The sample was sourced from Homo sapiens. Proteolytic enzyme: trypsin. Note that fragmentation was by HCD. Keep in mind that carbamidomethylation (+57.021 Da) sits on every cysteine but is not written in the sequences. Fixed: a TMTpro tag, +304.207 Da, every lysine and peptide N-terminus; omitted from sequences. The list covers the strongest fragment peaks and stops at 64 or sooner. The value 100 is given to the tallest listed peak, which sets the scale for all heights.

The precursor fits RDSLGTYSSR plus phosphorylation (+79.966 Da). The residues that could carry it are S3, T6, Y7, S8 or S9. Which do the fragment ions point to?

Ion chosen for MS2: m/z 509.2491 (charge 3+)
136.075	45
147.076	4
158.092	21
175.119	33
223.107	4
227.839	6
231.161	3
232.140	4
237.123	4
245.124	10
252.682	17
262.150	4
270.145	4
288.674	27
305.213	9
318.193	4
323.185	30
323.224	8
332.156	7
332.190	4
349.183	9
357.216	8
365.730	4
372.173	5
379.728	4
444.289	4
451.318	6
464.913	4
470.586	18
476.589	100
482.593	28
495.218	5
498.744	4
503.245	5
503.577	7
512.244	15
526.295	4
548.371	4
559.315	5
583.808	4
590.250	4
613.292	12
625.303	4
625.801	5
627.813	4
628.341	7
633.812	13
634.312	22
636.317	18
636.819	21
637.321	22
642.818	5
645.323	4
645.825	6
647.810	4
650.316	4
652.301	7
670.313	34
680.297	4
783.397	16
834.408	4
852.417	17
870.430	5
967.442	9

With the modification on S3 there is a fit to y5 at 613.292, y6 at 670.313 and y7 at 783.397; with it on T6 there is not. The ions y4 at 512.244, y6 at 670.313 and y7 at 783.397 fit S3 and not Y7. Putting the modification on S3 matches y4 at 512.244, y6 at 670.313 and y7 at 783.397; putting it on S8 does not. RDS(ph)LGTYSSR, modified at S3.

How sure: firm, 99%
Fragment assignments: 476.589 parent-H3PO4(3+) | 136.075 immonium Y | 670.313 y6 | 175.119 y1 | 323.185 b3-H3PO4(2+) | 288.674 b2(2+) | 158.092 y1-NH3 | 852.417 y8-H3PO4 | 783.397 y7 | 512.244 y4 | 613.292 y5 | 245.124 y2-NH3 | 349.183 y3 | 967.442 y9-H3PO4 | 305.213 cleaved tag | 332.156 y3-NH3 | 503.577 parent-NH3(3+) | 652.301 y6-H2O | 503.245 parent-H2O(3+) | 559.315 b2-NH3 | 372.173 b3(2+) | 495.218 y4-NH3 | 498.744 b6-H2O(2+) | 262.150 y2 | 379.728 b4-H3PO4(2+) | 583.808 b8-H3PO4(2+) | 231.161 b1(2+)